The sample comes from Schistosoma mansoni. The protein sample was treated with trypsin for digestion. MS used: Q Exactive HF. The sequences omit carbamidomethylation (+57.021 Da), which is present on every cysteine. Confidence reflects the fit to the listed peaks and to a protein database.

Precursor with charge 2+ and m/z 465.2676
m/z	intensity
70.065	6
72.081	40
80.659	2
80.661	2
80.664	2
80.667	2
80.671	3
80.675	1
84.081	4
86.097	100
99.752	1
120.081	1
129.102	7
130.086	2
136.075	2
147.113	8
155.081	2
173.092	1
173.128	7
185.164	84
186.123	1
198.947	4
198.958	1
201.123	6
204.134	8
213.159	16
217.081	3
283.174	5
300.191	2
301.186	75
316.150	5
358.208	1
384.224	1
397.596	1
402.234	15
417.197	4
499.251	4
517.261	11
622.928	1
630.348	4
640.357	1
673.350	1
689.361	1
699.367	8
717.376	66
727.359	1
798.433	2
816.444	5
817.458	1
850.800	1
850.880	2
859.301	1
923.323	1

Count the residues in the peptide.
9 residues in total.

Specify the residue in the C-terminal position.
That is lysine (K).

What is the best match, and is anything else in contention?
#1 LVSLDTPGK, almost certain

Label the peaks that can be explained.
86.097 imm(L/I); 185.164 a2; 301.186 y3; 717.376 y7; 72.081 imm(V); 213.159 b2; 402.234 y4; 517.261 y5; 147.113 y1; 204.134 y2; 699.367 y7-18; 173.128 internal-SL-28; 129.102 y1-18; 70.065 imm(P); 201.123 internal-SL; 816.444 y8; 283.174 y3-18; 316.150 internal-SLD; 499.251 y5-18; 630.348 y6; 417.197 internal-SLDT; 84.081 imm(K-17); 217.081 internal-DT; 130.086 y1-17; 300.191 b3; 155.081 internal-PG; 798.433 y8-18; 186.123 y2-18; 384.224 y4-18

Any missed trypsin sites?
The peptide contains none.

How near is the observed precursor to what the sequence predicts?
The mass error is -2.5 ppm, as the calculated m/z is 465.2687.

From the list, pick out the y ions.
y1, y2, y3, y4, y5, y6, y7 and y8.

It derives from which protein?
Glyoxalase domain-containing protein 4 (A0A3Q0KBH1), residues 226 to 234.